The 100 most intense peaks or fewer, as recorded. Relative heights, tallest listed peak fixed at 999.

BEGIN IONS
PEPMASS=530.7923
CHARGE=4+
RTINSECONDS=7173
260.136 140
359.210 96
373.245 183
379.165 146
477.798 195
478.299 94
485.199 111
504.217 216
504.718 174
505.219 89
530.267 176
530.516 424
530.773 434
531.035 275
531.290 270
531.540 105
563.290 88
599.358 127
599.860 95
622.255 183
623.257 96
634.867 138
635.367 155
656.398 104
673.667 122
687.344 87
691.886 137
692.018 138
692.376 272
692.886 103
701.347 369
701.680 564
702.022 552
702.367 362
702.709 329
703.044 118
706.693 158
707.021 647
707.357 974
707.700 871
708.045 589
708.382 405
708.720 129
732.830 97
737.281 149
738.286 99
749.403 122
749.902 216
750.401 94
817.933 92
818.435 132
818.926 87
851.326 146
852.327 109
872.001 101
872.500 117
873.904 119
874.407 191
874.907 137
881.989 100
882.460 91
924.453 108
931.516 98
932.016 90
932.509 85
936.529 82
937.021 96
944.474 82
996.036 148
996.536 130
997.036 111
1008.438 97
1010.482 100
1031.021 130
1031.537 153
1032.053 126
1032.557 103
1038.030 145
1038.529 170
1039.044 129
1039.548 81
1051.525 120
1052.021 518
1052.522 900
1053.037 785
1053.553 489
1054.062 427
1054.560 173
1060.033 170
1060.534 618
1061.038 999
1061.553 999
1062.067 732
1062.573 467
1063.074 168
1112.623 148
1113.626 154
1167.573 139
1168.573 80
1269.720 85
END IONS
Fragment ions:
260.136: z2
359.210: z3
477.798: z8(2+)
599.358: z11(2+)
872.001: z16(2+)
936.529: z17(2+)
379.165: c3
563.290: c5
924.453: c8
1167.573: c11
881.989: c16(2+)
931.516: c17(2+)
996.036: c18(2+)
1010.482: c9-1
478.299: z8(2+) M+1
599.860: z11(2+) M+1
872.500: z16(2+) M+1
932.016: c17(2+) M+1
932.509: c17(2+) M+2
996.536: c18(2+) M+1
997.036: c18(2+) M+2
1168.573: c11 M+1
Peptide matches:
  MTELADVFSGVKPLTRVEK 0.99
Calculated monoisotopic mass: 2119.1347 Da | Precursor mass error: +2.5 ppm | Intensity explained: 10% | Cleavages seen: 8 of 18 | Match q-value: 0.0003 | From protein: WASH complex subunit 5 (Washc5, Q8C2E7) | Taxon: Mus musculus | Stretches of unproven order: M1-T2, L4-A5, D6-F8, S9-V11, K12-R16

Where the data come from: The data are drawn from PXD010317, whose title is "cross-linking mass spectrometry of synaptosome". Organism: Mus musculus. Cross-linking mass spectrometry with the MS-cleavable cross-linker DSSO was used to map protein-protein interactions and complex architecture in synaptosome and microsome fractions from mouse hippocampus and cerebellum. Each preparation was fractionated by strong cation exchange and the later, higher-charged fractions were analysed by LC-MS. Recorded for this sample: run type: fraction series; strain: C57BL/6; material: cerebellum; extract: synaptosome fraction; treatment: DSSO cross-linking; fraction: SCX fraction 18. Cleaved with trypsin. Instrument: LTQ Orbitrap Elite (fragmentation by ETD).